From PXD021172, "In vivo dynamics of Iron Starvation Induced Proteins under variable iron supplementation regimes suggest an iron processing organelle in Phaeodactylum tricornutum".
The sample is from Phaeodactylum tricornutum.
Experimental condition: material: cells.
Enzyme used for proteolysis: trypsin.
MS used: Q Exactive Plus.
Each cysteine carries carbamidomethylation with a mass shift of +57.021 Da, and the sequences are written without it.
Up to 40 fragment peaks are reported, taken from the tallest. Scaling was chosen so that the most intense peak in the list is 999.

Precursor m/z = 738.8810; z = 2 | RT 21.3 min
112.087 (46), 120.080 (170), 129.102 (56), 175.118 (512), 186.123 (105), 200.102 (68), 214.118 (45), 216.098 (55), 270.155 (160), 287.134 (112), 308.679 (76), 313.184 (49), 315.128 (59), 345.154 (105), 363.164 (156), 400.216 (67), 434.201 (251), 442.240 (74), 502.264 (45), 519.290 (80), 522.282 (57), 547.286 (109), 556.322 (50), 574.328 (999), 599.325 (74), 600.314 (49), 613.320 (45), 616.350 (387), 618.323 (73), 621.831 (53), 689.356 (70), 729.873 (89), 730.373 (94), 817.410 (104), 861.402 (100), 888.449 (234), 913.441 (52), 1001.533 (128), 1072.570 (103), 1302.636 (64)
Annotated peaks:
* 112.087 = immonium R-NH3
* 120.080 = immonium F
* 175.118 = y1
* 200.102 = internal-QA
* 216.098 = internal-SQ
* 287.134 = internal-SQA
* 313.184 = internal-QAL
* 315.128 = internal-AQD
* 345.154 = b3-H2O
* 363.164 = b3
* 400.216 = internal-SQAL
* 434.201 = b4
* 442.240 = internal-P[Oxidation]ATR
* 519.290 = a5
* 522.282 = y9++
* 547.286 = b5
* 599.325 = y5-NH3
* 600.314 = b6-H2O
* 613.320 = y11-NH3++
* 616.350 = y5
* 618.323 = b6
* 621.831 = y11++
* 729.873 = p-H2O++
* 730.373 = p-H2O++ isotope
* 861.402 = b8
* 913.441 = y8-NH3
* 1302.636 = b12
Top candidate: FSQALAQDP[Oxidation]ATRR
Confidence: weak
Precursor neutral mass: 1475.747 Da